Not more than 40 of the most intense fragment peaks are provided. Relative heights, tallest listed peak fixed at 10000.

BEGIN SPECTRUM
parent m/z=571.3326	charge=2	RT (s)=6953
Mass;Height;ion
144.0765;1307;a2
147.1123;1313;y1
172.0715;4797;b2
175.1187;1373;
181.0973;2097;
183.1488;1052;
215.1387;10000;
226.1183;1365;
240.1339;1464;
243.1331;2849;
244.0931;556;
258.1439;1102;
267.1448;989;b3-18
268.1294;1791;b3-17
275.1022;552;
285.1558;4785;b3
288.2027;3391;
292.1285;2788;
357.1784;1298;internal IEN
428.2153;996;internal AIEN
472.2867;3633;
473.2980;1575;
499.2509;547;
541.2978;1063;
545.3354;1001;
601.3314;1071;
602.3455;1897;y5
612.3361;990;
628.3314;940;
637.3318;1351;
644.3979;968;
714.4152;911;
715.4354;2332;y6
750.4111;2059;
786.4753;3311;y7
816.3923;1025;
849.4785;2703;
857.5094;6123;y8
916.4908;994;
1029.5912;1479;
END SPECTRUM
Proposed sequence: NGLAAIENLVK - high, 99%
Chemical formula: C50H88N14O16 | Mass error: +0.3 ppm | Explained intensity: 38% | Bonds covered: 6 of 10 | Taxon: Bdellovibrio bacteriovorus | Residues whose order the peaks leave open: N1-G2, E7-V10

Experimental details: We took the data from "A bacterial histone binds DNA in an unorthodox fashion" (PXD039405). Enzyme used for proteolysis: trypsin. These are HCD spectra.